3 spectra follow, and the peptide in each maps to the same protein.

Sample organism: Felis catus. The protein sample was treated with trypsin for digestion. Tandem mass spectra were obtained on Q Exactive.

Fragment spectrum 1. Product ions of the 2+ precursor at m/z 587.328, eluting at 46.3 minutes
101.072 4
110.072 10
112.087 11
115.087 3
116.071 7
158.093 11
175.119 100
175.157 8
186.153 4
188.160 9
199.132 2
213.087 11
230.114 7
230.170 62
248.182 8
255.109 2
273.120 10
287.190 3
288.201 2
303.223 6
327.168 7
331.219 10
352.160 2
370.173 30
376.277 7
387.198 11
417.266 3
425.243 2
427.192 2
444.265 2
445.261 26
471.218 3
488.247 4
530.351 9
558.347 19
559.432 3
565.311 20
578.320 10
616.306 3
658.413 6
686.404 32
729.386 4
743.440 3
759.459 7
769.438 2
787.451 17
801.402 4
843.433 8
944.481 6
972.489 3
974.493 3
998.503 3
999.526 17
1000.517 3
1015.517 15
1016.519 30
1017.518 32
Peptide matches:
1) [TMT6plex]-TNLQTPDR (0.99)
Fragment annotation:
- 175.119: y1+
- 387.198: y3+
- 488.247: y4+
- 616.306: y5+
- 729.386: y6+
- 843.433: y7+
- 331.219: b1+
- 445.261: b2+
- 558.347: b3+
- 686.404: b4+
- 787.451: b5+
- 999.526: b7+
- 158.093: y1-NH3+
- 273.120: y2-NH3+
- 370.173: y3-NH3+
- 471.218: y4-NH3+
- 769.438: b5-H2O+
- 303.223: a1+
- 417.266: a2+
- 530.351: a3+
- 658.413: a4+
- 759.459: a5+
- 578.320: precursor-H2O++
- 213.087: PD internal
- 230.114: QT internal
- 327.168: QTP internal
- 101.072: Imm-Q
- 112.087: Imm-R-NH3
- 230.170: tag ion

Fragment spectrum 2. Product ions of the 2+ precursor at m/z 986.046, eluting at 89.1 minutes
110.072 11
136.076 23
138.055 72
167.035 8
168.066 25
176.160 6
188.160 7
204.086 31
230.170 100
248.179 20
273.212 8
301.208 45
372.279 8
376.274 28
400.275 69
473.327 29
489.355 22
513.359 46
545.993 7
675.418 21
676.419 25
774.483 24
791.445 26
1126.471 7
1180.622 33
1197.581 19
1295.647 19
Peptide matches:
1) [TMT6plex]-AVLYN[Deamidated]YQDVGELK[TMT6plex] (0.99)
Fragment annotation:
- 376.274: y1+
- 489.355: y2+
- 675.418: y4+
- 774.483: y5+
- 1180.622: y8+
- 1295.647: y9+
- 301.208: b1+
- 400.275: b2+
- 513.359: b3+
- 676.419: b4+
- 791.445: b5+
- 1197.581: b8+
- 273.212: a1+
- 372.279: a2+
- 136.076: Imm-Y
- 230.170: tag ion

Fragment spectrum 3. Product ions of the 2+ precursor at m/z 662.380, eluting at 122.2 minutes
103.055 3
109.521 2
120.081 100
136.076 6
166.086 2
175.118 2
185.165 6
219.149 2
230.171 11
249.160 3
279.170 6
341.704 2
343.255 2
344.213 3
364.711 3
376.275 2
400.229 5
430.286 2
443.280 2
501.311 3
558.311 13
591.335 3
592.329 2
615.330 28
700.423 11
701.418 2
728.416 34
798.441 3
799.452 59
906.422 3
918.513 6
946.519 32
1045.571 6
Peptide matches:
1) [TMT6plex]-NVDGIAFVIF (0.99)
Fragment annotation:
- 166.086: y1+
- 279.170: y2+
- 344.213: b1+
- 443.280: b2+
- 558.311: b3+
- 615.330: b4+
- 728.416: b5+
- 799.452: b6+
- 946.519: b7+
- 700.423: a5+
- 120.081: Imm-F
- 230.171: tag ion

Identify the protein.
Complement C3 (C3, A0ABI8ASK7).